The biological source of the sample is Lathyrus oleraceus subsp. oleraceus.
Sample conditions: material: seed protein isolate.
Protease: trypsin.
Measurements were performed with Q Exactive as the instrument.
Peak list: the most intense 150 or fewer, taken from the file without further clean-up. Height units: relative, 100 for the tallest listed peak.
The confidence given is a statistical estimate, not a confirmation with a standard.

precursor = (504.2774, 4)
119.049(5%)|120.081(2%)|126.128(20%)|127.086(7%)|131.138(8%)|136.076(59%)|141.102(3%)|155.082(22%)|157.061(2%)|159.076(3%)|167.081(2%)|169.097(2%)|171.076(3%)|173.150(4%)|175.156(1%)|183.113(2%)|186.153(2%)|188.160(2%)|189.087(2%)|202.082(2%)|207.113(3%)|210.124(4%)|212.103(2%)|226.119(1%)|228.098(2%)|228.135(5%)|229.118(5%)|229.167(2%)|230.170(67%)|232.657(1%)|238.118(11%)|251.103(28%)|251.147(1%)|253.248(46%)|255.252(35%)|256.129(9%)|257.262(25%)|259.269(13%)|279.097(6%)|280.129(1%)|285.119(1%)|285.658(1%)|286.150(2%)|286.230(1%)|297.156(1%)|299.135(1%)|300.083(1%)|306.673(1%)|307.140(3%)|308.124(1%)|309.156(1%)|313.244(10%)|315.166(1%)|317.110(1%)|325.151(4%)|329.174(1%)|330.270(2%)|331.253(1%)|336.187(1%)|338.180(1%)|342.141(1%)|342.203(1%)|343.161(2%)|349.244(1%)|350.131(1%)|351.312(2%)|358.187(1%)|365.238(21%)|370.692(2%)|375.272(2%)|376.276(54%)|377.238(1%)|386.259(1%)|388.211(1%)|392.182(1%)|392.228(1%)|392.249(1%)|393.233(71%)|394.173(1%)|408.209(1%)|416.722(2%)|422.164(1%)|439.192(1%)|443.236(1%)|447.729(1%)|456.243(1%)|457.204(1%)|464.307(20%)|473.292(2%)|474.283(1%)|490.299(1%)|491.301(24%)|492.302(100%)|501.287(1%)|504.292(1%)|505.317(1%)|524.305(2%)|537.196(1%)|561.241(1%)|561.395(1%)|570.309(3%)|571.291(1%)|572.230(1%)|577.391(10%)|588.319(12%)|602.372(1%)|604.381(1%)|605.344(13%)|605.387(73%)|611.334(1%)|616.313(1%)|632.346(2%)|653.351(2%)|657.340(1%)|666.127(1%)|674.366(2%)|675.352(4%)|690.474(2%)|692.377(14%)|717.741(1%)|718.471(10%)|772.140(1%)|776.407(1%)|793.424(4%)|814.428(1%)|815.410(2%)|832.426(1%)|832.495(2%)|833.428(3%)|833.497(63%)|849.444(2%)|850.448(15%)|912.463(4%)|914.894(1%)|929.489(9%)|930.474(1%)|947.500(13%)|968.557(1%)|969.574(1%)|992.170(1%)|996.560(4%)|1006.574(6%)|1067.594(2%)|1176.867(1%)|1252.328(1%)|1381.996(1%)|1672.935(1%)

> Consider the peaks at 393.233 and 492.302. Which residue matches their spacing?
The match is valine (V): gap 99.069, residue mass 99.068.

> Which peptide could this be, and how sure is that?
(+229.16)-YVLLDYAPGTSNDK(+229.16) (confident, 99%)

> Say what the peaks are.
reporter = 126.128 | int PG-CO = 127.086 | reporter = 131.138 | immonium Y = 136.076 | int AP-CO = 141.102 | int PG = 155.082 | int GT = 159.076 | int AP = 169.097 | int TS-H2O = 171.076 | int TS = 189.087 | int SN = 202.082 | int APG = 226.119 | int LD = 229.118 | cleaved tag = 230.170 | int PGT-H2O = 238.118 | int DY-CO = 251.103 | int PGT = 256.129 | int DY = 279.097 | int SND = 317.110 | y4-NH3++ = 338.180 | int LLD = 342.203 | int PGTS = 343.161 | a1+ = 365.238 | y1+ = 376.276 | y5-H2O++ = 388.211 | int LDY = 392.182 | b1+ = 393.233 | y6-H2O++ = 416.722 | int PGTSN = 457.204 | a2+ = 464.307 | y2-H2O+ = 473.292 | y2+ = 491.301 | b2+ = 492.302 | int PGTSND = 572.230 | a3+ = 577.391 | y3-NH3+ = 588.319 | y3+ = 605.344 | b3+ = 605.387 | y4-H2O+ = 674.366 | y4-NH3+ = 675.352 | a4+ = 690.474 | y4+ = 692.377 | b4+ = 718.471 | y5+ = 793.424 | y6-NH3+ = 833.428 | b5+ = 833.497 | y6+ = 850.448 | y7-H2O+ = 929.489 | y7-NH3+ = 930.474 | y7+ = 947.500 | b6+ = 996.560 | b7+ = 1067.594

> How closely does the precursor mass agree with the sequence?
The deviation from the calculated m/z of 504.2779 is -1.0 ppm.

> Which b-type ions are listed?
b1, b2, b3, b4, b5, b6 and b7.

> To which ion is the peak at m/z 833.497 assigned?
Ion b5+ is the peak at m/z 833.497: the first 5 residues (YVLLD), charge 1+.